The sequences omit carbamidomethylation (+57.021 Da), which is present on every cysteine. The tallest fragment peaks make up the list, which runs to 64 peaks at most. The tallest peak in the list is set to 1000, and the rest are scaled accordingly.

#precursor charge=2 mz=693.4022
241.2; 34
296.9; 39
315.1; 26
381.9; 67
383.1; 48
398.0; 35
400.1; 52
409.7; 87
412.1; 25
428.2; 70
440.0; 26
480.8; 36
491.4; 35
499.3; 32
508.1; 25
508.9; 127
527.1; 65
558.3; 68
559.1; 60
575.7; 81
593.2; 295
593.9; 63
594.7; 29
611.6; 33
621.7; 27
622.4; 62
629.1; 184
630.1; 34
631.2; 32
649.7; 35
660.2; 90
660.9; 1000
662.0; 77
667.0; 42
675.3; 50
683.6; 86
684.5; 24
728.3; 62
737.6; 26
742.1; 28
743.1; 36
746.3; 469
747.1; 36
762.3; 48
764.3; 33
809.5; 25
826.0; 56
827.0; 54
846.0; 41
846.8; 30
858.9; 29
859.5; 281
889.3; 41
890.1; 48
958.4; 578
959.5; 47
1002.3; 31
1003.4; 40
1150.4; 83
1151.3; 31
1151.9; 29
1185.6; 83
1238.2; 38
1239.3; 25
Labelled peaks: 746.3: y7, 859.5: y8, 958.4: y9, 1185.6: y12, 593.2: y12 2+, 315.1: b4, 428.2: b5, 728.3: y7-H2O, 296.9: b4-H2O, 622.4: b7-H2O, 400.1: a5, 499.3: a6, 747.1: y7 isotope, 959.5: y9 isotope
Putative peptide: SIGGIVLPSSAKEK (high, 99%)
Formula: C61H108N16O20; Calculated monoisotopic mass: 1384.7926 Da; Share of listed intensity explained: 39%; Bonds covered: 5 of 13

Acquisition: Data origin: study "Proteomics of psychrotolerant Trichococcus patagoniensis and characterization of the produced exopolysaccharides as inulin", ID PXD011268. Sample from Trichococcus patagoniensis. Proteolytic enzyme: trypsin. Data were collected with CID fragmentation on LTQ Orbitrap. Fragments were measured at unit resolution, so match them within 0.5 m/z.